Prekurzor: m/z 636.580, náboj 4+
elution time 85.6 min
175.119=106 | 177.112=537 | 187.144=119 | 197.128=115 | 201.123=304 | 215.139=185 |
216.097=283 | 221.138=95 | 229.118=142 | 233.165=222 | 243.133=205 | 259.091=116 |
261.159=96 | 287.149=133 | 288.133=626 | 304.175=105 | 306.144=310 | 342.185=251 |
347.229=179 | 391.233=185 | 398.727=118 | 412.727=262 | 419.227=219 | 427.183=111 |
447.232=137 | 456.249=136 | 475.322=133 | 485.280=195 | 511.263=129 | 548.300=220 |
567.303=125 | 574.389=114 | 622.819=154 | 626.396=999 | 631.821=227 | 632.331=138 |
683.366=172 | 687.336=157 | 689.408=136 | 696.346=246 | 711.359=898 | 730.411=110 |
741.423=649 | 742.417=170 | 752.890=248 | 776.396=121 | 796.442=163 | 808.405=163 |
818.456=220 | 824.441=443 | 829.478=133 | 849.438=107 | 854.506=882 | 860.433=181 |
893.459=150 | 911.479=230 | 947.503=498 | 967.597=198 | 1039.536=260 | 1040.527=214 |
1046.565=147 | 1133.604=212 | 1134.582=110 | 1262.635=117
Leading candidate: FRPFYLSQLEESVEEDVKSLK
Match probability: 99%
Close rivals: none in contention
Modified residues: none | Molecular formula: C116H179N27O37 | Theoretical neutral mass: 2542.2955 Da | Intensity explained: 54% | Backbone bonds with an ion: 16 of 20 | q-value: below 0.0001 | Taxon: Homo sapiens | Order taken from the database: F1-R2, P3-F4, S19-K21
Annotation: 201.123: int. LS, 215.139: int. LE-28, 216.097: int. SQ, 229.118: int. VE, 243.133: int. LE, 259.091: int. EE, 287.149: b(2)-17, 304.175: b(2), 347.229: y(3), 412.727: b(6)(2+), 447.232: b(7)-18(2+), 456.249: b(7)(2+), 475.322: y(4), 511.263: b(8)-18(2+), 548.300: b(4), 567.303: y(10)(2+), 574.389: y(5), 622.819: y(11)-18(2+), 631.821: y(11)(2+), 632.331: p-17(4+), 683.366: a(5), 687.336: y(12)-18(2+), 689.408: y(6), 696.346: y(12)(2+), 711.359: b(5), 752.890: y(13)(2+), 796.442: a(6), 808.405: y(14)-17(2+), 818.456: y(7), 824.441: b(6), 860.433: y(15)(2+), 893.459: b(7)-18, 911.479: b(7), 947.503: y(8), 1039.536: b(8), 1046.565: y(9), 1133.604: y(10), 1262.635: y(11)

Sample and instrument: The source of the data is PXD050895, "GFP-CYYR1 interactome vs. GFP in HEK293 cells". The analysed material came from Homo sapiens. Sample details: strain: HEK293; material: cell lysate; extract: GFP-Trap affinity pull-down. Proteolytic enzyme: trypsin. Run on Q Exactive HF-X, fragmented with HCD.